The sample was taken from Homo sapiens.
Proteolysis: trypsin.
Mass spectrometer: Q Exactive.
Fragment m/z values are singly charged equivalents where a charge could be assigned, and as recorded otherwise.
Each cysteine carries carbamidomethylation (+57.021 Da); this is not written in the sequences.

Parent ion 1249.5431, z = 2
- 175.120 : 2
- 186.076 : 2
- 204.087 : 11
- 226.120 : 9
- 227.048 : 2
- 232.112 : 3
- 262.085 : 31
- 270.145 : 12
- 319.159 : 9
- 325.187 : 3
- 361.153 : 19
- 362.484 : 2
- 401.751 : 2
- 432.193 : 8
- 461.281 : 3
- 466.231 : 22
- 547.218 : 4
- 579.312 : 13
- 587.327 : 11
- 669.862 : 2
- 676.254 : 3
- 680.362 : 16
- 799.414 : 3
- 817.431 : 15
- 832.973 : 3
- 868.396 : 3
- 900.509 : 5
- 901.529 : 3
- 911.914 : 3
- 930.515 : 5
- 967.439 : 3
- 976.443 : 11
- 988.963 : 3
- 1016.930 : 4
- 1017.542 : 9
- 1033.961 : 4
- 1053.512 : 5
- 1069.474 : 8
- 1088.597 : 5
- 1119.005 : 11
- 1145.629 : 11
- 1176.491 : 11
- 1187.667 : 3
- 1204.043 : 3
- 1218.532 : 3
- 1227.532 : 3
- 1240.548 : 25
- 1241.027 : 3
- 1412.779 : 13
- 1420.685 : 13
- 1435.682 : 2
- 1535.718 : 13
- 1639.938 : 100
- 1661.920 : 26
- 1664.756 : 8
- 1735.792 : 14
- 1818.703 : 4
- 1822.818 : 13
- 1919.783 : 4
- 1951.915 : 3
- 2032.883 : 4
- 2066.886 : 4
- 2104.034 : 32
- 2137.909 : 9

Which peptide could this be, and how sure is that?
TCVADESAEN[+0.9840]CDKSLHTLFGDK
Certainty: 99%

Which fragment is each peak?
mz,ion
319.159,y3
466.231,y4
579.312,y5
680.362,y6
817.431,y7
930.515,y8
1017.542,y9
1145.629,y10
1420.685,y12
1535.718,y13
1664.756,y14
1735.792,y15
868.396,y15^2
1822.818,y16
911.914,y16^2
976.443,y17^2
2066.886,y18
1033.961,y18^2
2137.909,y19
1069.474,y19^2
1119.005,y20^2
262.085,b2
361.153,b3
432.193,b4
547.218,b5
676.254,b6
1818.703,b16
1919.783,b17
2032.883,b18
1016.930,b18^2
1176.491,b21^2
799.414,y7-18
967.439,y17-18^2
1240.548,parent-18^2
1241.027,parent-17^2